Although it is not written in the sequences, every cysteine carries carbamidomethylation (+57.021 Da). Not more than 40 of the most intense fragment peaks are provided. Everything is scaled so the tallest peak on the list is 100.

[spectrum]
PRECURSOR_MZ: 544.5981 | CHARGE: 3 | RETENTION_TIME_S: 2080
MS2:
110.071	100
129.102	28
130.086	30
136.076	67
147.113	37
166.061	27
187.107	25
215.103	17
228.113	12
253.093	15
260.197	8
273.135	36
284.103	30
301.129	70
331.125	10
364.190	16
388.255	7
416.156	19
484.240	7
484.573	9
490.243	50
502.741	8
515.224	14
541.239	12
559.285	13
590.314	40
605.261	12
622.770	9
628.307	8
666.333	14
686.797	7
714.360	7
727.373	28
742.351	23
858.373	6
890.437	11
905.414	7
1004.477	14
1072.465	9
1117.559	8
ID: YHDVLNYHSDQIK (very high, 99%)
Mods: none; Chemical formula: C73H106N20O23; Calculated monoisotopic mass: 1630.7740 Da; Precursor mass error: -0.9 ppm; Measured neutral mass: 1630.772 Da
Labelled peaks: immonium H (110.071) | y1-H2O (129.102) | y1-NH3 (130.086) | immonium Y (136.076) | y1 (147.113) | int. DV-CO (187.107) | int. DV (215.103) | int. HD (253.093) | y2 (260.197) | a2 (273.135) | b2 (301.129) | int. SDQ (331.125) | y6^2 (364.190) | y3 (388.255) | b3 (416.156) | y12^3 (490.243) | y8^2 (502.741) | b4 (515.224) | y9^2 (559.285) | y5 (590.314) | b10^2 (622.770) | b5 (628.307) | y11^2 (666.333) | b11^2 (686.797) | a6 (714.360) | y6 (727.373) | b6 (742.351) | y7 (890.437) | b7 (905.414) | y8 (1004.477) | y9 (1117.559)

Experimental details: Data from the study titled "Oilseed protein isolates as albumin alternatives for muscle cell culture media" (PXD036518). Sample conditions: organism: Glycine max; material: soybean protein isolate; extract: alkaline extraction, acid precipitation, soluble at pH 7.2, ultrafiltration 3 kDa. The protein sample was treated with trypsin for digestion. For these measurements the instrument was Orbitrap Exploris 480 and fragmentation was done by HCD.